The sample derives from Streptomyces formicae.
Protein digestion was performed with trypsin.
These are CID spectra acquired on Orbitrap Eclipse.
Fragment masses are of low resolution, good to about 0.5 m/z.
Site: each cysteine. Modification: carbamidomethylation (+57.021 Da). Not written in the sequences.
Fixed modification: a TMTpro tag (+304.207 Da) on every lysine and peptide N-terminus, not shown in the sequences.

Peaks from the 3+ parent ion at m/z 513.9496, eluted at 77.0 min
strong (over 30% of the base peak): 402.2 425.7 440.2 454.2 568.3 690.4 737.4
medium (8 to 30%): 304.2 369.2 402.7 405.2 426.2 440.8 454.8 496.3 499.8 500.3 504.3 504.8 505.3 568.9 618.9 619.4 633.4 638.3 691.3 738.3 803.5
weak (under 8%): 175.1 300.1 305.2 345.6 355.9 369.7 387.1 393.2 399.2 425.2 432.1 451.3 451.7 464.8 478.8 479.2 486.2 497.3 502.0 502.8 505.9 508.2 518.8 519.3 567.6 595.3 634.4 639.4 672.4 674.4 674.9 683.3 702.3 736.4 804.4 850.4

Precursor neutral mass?
With 1.00728 as the proton mass, (m/z − 1.00728) × 3 = 1538.827 Da.

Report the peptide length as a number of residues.
Length: 11 residues.

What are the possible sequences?
  DFAVIGEVTER, 99%

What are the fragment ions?
ion	m/z
y1	175.1
y2	304.2
y6^2	345.6
y7^2	402.2
y3	405.2
b5^2	425.7
y8^2	451.7
b6^2	454.2
y4	504.3
b7^2	518.8
b8^2	568.3
b9^2	618.9
y5	633.4
y5 isotope	634.4
b3	638.3
b3 isotope	639.4
y6-H2O	672.4
y6	690.4
y6 isotope	691.3
b4	737.4
b4 isotope	738.3
y7	803.5
y7 isotope	804.4
b5	850.4